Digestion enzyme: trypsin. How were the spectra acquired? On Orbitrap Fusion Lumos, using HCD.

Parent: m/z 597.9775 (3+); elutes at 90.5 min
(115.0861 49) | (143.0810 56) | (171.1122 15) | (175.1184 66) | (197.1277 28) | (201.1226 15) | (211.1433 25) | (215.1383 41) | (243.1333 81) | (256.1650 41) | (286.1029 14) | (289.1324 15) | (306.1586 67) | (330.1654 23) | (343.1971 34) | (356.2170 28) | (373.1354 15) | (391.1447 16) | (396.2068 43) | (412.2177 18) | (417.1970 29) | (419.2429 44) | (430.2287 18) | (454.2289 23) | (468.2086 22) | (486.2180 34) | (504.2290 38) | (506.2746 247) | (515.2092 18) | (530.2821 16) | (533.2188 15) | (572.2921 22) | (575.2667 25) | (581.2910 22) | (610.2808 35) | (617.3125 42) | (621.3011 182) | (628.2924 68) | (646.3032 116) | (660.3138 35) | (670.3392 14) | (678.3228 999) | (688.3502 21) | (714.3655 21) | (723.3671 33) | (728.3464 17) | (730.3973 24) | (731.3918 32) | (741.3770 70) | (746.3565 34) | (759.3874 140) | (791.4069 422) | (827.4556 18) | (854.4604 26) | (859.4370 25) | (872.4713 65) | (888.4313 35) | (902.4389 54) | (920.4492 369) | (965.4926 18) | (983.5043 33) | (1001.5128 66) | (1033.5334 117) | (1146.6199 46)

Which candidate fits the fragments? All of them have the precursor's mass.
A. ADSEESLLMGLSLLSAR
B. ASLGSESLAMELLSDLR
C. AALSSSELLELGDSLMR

Choose C, AALSSSELLELGDSLMR.

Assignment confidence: 0.99
Fragment annotation:
- 175.1184: y1+
- 306.1586: y2+
- 419.2429: y3+
- 506.2746: y4+
- 621.3011: y5+
- 678.3228: y6+
- 791.4069: y7+
- 396.2068: y7++
- 920.4492: y8+
- 1033.5334: y9+
- 1146.6199: y10+
- 143.0810: b2+
- 256.1650: b3+
- 343.1971: b4+
- 430.2287: b5+
- 646.3032: b7+
- 759.3874: b8+
- 872.4713: b9+
- 1001.5128: b10+
- 289.1324: y2-NH3+
- 660.3138: y6-H2O+
- 902.4389: y8-H2O+
- 412.2177: b5-H2O+
- 628.2924: b7-H2O+
- 741.3770: b8-H2O+
- 854.4604: b9-H2O+
- 983.5043: b10-H2O+
- 115.0861: a2+
- 731.3918: a8+
- 171.1122: int. LG
- 201.1226: int. LS
- 215.1383: int. EL-CO
- 243.1333: int. EL
- 330.1654: int. SEL
- 356.2170: int. ELL
- 391.1447: int. SSSE
- 417.1970: int. SSEL